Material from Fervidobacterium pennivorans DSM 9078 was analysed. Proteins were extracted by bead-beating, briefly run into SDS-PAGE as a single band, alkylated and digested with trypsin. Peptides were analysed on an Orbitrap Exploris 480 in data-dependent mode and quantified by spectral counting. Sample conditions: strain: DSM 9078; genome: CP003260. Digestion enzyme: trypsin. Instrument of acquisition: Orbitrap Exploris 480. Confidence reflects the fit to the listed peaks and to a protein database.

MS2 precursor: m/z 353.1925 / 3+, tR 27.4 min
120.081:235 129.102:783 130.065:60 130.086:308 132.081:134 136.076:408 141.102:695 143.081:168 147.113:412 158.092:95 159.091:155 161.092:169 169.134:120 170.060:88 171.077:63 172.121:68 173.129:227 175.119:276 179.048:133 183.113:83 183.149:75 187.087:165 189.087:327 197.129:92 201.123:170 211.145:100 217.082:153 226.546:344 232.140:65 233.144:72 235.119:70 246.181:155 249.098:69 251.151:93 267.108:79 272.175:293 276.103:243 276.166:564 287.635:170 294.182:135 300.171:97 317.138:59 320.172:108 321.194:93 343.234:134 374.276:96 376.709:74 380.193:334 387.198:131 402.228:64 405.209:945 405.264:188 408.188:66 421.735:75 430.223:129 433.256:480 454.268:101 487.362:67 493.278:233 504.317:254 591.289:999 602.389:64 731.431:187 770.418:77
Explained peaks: y1 at 147.113, y2 at 294.182, y4 at 504.317, y5²⁺ at 321.194, y6 at 770.418, b2 at 189.087, y1-H2O at 129.102, y1-NH3 at 130.086, y6-H2O²⁺ at 376.709, b2-H2O at 171.077, a2 at 161.092, imm F at 120.081
Sequences that fit:
#1 STVEHPLFK, confident, 99%
Mods: none
Bonds covered: 6 of 8
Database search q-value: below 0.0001
Source protein: Response regulator containing a CheY-like receiver domain and an HD-GYP domain (Ferpe_1933, H9UEN9)
Residues: 372-380
Taxon: Fervidobacterium pennivorans
Specificity: one end was not made by the enzyme